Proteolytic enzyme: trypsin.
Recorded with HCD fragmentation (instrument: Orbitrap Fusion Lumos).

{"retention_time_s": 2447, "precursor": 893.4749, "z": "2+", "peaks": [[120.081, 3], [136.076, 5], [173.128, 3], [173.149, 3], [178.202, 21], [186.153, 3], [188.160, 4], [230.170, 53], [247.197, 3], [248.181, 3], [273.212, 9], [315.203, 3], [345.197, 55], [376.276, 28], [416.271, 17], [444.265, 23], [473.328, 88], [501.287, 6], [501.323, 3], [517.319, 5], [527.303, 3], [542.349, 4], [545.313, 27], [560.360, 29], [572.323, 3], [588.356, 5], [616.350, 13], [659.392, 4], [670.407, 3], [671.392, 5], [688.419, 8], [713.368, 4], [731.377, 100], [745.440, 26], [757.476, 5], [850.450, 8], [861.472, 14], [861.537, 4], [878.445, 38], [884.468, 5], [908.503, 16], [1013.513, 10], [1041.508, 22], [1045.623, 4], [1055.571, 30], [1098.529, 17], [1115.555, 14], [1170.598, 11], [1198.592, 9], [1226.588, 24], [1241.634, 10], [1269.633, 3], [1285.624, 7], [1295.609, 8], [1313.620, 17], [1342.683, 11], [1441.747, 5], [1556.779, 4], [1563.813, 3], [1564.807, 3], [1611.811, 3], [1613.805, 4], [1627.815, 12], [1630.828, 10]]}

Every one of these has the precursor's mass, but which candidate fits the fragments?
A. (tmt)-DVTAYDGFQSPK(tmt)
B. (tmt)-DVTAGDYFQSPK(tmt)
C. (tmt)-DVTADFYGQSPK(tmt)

The answer is (tmt)-DVTADFYGQSPK(tmt), option C.

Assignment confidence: near certain
Fragment matches: 376.276 = y1, 473.328 = y2, 560.360 = y3, 688.419 = y4, 745.440 = y5, 908.503 = y6, 1055.571 = y7, 1170.598 = y8, 1241.634 = y9, 1342.683 = y10, 1441.747 = y11, 345.197 = b1, 444.265 = b2, 545.313 = b3, 616.350 = b4, 731.377 = b5, 878.445 = b6, 1041.508 = b7, 1098.529 = b8, 1226.588 = b9, 1313.620 = b10, 542.349 = y3-H2O, 670.407 = y4-H2O, 671.392 = y4-NH3, 527.303 = b3-H2O, 713.368 = b5-H2O, 1295.609 = b10-H2O, 416.271 = a2, 517.319 = a3, 588.356 = a4, 850.450 = a6, 1013.513 = a7, 1198.592 = a9, 1285.624 = a10, 884.468 = p-H2O++, 120.081 = immonium F, 136.076 = immonium Y, 230.170 = tag ion